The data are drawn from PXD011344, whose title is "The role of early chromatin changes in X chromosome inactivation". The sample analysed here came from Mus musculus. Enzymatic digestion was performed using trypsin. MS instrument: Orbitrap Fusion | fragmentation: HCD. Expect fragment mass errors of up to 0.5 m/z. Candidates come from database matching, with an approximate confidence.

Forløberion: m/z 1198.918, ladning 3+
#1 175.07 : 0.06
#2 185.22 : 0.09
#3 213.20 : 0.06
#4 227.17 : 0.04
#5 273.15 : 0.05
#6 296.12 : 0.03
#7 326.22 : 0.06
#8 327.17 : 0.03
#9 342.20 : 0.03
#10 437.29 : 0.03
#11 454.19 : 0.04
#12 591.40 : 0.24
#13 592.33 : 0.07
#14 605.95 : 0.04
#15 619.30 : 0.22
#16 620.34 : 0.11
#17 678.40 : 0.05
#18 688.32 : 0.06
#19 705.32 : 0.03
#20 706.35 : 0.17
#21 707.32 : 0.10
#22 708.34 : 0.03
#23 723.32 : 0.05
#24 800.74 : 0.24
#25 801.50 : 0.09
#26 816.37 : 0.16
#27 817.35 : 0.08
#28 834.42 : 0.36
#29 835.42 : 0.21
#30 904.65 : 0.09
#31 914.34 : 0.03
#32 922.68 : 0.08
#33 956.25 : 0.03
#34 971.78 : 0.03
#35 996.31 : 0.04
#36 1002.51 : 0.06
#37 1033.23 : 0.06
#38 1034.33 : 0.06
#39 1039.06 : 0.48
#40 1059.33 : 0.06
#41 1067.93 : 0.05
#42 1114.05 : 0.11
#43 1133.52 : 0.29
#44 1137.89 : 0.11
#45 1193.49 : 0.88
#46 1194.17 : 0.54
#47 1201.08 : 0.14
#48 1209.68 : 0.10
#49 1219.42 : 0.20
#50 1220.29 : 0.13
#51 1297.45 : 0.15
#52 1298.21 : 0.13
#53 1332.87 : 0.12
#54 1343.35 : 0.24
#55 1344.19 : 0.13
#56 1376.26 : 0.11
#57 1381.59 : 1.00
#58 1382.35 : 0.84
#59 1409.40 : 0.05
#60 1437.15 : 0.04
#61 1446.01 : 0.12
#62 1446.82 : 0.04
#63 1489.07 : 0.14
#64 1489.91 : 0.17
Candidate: [Gln->pyro-Glu]-QSPWHSQPAGVYASSSVQDFSRPPPQLLSTSNR (confidence 90%)
Modified residues: cyclisation to pyroglutamate on the N-terminus
Chemical formula: C158H236N46O51
Monoisotopic mass: 3593.7288 Da
Matched intensity: 41%
Cleavages seen: 12 of 32
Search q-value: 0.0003
Protein: LIM domain only 7 (Lmo7, A0AAQ4VMW3)
Location: 1561-1593
Organism: Mus musculus
Precursor neutral mass: 3593.732 Da
Labelled peaks: 175.07 (y1), 296.12 (b3), 591.40 (a5), 619.30 (b5), 620.34 (b5 13C), 678.40 (a6), 688.32 (b6-18), 706.35 (b6), 707.32 (b6 13C), 800.74 (y14^2), 816.37 (b7-18), 834.42 (b7), 835.42 (b7 13C), 914.34 (b8-17), 971.78 (y17^2), 1002.51 (b9), 1137.89 (y21^2), 1209.68 (y11), 1219.42 (y22^2), 1297.45 (y24^2), 1332.87 (y25^2), 1381.59 (y26^2), 1489.07 (y28^2)